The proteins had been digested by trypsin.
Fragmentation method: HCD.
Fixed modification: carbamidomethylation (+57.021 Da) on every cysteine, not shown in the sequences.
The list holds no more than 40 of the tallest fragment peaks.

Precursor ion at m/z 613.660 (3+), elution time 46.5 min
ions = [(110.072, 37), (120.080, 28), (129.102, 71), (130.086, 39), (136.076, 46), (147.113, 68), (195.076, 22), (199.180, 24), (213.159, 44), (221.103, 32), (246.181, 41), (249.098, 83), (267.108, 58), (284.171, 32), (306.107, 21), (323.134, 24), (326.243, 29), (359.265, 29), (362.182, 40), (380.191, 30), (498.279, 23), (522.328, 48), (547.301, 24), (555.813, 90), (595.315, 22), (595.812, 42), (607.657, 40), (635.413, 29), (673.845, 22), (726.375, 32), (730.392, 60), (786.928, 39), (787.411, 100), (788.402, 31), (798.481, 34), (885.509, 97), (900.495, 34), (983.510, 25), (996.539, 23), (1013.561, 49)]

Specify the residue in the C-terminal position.
Lysine (K)

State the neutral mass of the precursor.
That works out to 1837.958 Da: (m/z − 1.00728) × 3.

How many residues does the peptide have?
Its length is 15 residues.

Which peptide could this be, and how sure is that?
  EHLLSYLEKEALEHK | 99%

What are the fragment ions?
[(147.113, "y1"), (284.171, "y2"), (726.375, "y6"), (983.510, "y8"), (673.845, "y11++"), (730.392, "y12++"), (786.928, "y13++"), (267.108, "b2"), (380.191, "b3"), (129.102, "y1-H2O"), (130.086, "y1-NH3"), (249.098, "b2-H2O"), (362.182, "b3-H2O"), (607.657, "precursor-H2O+++"), (110.072, "imm H"), (136.076, "imm Y")]

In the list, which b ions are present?
b2 and b3.

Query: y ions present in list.
y1, y2, y6, y8, y11, y12 and y13.